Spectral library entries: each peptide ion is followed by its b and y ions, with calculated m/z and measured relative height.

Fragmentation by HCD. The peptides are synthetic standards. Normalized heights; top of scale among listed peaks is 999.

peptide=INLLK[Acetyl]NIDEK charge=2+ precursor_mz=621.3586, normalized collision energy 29
147.113	100	y(1)
228.134	999	b(2)
276.155	130	y(2)
341.218	450	b(3)
391.182	170	y(3)
394.711	20	y(6)++
451.253	50	y(7)++
454.302	50	b(4)
504.266	70	y(4)
507.795	200	y(8)++
564.817	70	y(9)++
618.309	380	y(5)
624.408	50	b(5)
738.451	30	b(6)
788.415	839	y(6)
901.499	749	y(7)
1014.583	619	y(8)
1128.626	230	y(9)

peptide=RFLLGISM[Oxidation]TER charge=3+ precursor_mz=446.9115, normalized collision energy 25
175.119	40	y(1)
265.676	20	b(4)++
276.626	30	y(4)++
294.187	30	b(5)++
304.162	30	y(2)
320.142	240	y(5)++
376.684	30	y(6)++
394.245	40	b(7)++
405.209	240	y(3)
417.261	190	b(3)
530.345	120	b(4)
552.245	170	y(4)
587.366	999	b(5)
639.277	649	y(5)
700.450	310	b(6)
752.361	20	y(6)
787.482	30	b(7)
809.382	80	y(7)

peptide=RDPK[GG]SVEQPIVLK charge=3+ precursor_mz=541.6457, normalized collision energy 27
147.113	160	y(1)
260.197	190	y(2)
272.135	330	b(2)
285.205	40	y(5)++
306.167	150	b(4)++
349.683	130	b(5)++
359.265	130	y(3)
399.217	230	b(6)++
413.755	40	y(7)++
463.738	160	b(7)++
472.349	40	y(4)
527.767	270	b(8)++
569.402	999	y(5)
576.294	60	b(9)++
611.326	290	b(4)
632.836	140	b(10)++
676.401	190	y(11)++
682.370	190	b(11)++
697.461	290	y(6)
698.358	200	b(5)
797.426	170	b(6)
826.503	979	y(7)
925.572	220	y(8)
926.469	100	b(7)
1012.604	260	y(9)
1054.528	70	b(8)

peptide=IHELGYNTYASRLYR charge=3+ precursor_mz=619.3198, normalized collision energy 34
175.119	200	y(1)
251.150	470	b(2)
338.182	30	y(2)
380.193	230	b(3)
451.266	40	y(3)
464.754	20	y(7)++
515.277	30	y(8)++
572.299	60	y(9)++
653.831	50	y(10)++
682.341	350	y(11)++
738.883	709	y(12)++
765.437	20	y(6)
803.405	999	y(13)++
871.934	50	y(14)++
928.500	10	y(7)
1029.548	10	y(8)

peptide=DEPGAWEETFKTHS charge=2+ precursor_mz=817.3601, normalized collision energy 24
243.109	29	y(2)
245.077	43	b(2)
344.156	29	y(3)
399.151	14	b(4)
470.188	43	b(5)
472.251	14	y(4)
619.320	14	y(5)
656.267	14	b(6)
695.325	999	y(12)++
720.367	29	y(6)
759.847	71	y(13)++
764.839	71	b(13)++
849.410	43	y(7)
978.453	43	y(8)
1164.532	71	y(9)

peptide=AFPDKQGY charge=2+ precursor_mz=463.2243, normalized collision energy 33
182.081	230	y(1)
219.113	120	b(2)
239.103	60	y(2)
354.172	999	y(6)++
367.161	80	y(3)
427.706	10	y(7)++
495.256	160	y(4)
610.283	320	y(5)
707.336	539	y(6)

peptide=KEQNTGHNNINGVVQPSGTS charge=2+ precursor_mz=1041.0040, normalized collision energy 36
106.050	20	y(1)
207.098	90	y(2)
258.145	30	b(2)
264.119	40	y(3)
351.151	90	y(4)
386.203	30	b(3)
448.204	999	y(5)
500.246	20	b(4)
568.776	80	b(10)++
576.262	60	y(6)
601.294	30	b(5)
625.797	80	b(11)++
654.308	270	b(12)++
658.315	50	b(6)
703.842	70	b(13)++
753.376	20	b(14)++
795.374	140	b(7)
848.406	20	y(17)++
909.417	100	b(8)
1023.460	90	b(9)

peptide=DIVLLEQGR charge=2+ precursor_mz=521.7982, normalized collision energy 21
175.119	20	y(1)
229.118	749	b(2)
232.140	100	y(2)
301.666	10	y(5)++
328.187	889	b(3)
358.208	50	y(6)++
360.199	150	y(3)
407.743	619	y(7)++
441.271	500	b(4)
489.242	679	y(4)
554.355	220	b(5)
602.326	909	y(5)
683.397	60	b(6)
715.410	999	y(6)
811.456	20	b(7)
814.478	589	y(7)

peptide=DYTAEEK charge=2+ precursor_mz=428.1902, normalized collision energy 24
147.113	350	y(1)
276.155	150	y(2)
279.098	170	b(2)
370.677	40	y(6)++
380.145	60	b(3)
405.198	40	y(3)
476.235	280	y(4)
577.283	999	y(5)
740.346	60	y(6)